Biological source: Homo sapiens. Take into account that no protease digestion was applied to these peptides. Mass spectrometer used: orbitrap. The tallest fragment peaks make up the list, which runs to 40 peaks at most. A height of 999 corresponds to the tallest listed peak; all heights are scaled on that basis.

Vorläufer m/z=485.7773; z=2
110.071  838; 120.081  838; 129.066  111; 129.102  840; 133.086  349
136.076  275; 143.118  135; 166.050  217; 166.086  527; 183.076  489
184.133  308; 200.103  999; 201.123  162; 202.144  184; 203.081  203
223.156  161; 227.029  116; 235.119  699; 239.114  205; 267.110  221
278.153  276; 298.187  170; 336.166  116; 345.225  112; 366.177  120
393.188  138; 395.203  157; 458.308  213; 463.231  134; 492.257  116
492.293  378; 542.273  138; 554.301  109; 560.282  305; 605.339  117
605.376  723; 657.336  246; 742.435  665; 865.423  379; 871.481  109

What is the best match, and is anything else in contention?
VEHLAVRF - 0.99

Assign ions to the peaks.
imm H	110.071
imm F	120.081
y1+	166.086
a2+	201.123
b3+	366.177
y4+	492.293
y5+	605.376
y6+	742.435
y7+	871.481

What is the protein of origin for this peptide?
RANBP2-like and GRIP domain-containing protein 1 (RGPD1, P0DJD0), residues 1425 to 1432 (not unique: other genes encoding it, 6).